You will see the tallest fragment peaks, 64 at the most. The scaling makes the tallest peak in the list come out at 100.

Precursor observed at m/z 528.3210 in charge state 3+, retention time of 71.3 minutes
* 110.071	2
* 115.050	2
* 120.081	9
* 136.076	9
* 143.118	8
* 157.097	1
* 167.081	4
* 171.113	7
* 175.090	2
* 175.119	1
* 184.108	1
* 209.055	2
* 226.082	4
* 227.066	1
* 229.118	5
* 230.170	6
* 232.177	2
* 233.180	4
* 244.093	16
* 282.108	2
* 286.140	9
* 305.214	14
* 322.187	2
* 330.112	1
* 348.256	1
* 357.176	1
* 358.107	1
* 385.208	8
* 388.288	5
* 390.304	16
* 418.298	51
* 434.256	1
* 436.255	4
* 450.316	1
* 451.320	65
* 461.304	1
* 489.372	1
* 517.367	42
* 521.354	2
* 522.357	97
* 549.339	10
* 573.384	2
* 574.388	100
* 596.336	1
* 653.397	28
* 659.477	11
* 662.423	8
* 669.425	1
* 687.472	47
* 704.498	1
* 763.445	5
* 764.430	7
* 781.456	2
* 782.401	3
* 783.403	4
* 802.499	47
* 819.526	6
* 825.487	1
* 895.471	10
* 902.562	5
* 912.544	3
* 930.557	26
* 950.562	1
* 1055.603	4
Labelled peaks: y1 +K[TMTpro] (451.320) | y2 +A (522.357) | y3 +M (653.397) | y4 +Q (781.456) | b1 +[TMTpro]-I (418.298) | b2 +V (517.367) | b3 +G (574.388) | b4 +L (687.472) | b5 +D (802.499) | b6 +Q (930.557) | y4-H2O (763.445) | y4-NH3 (764.430) | b6-H2O (912.544) | a1 (390.304) | a2 (489.372) | a4 (659.477) | a6 (902.562) | GL-CO internal (143.118) | VG internal (157.097) | GL internal (171.113) | LD internal (229.118) | DQ internal (244.093) | GLD internal (286.140) | LDQ internal (357.176) | VGLD internal (385.208) | cleaved tag (305.214)
Best hit: [TMTpro]-IVGLDQMAK[TMTpro] (0.99)
Modified residues: a TMTpro tag on the N-terminus and a TMTpro tag on K9
Theoretical neutral mass: 1581.9409 Da
Precursor mass error: +0.1 ppm
Share of listed intensity explained: 83%
Backbone bonds with an ion: 8 of 8
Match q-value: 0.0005
Precursor neutral mass: 1581.941 Da

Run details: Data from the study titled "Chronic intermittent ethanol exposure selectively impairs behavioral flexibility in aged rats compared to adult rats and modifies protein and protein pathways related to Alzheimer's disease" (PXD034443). The sample was obtained from Rattus norvegicus. The sample: material: hippocampus; time: aged (70 weeks old at start); tmt mix: ethanol gavage and water gavage rats; fraction: 13. The peptides result from digestion with trypsin. Instrument for these spectra: Q Exactive HF.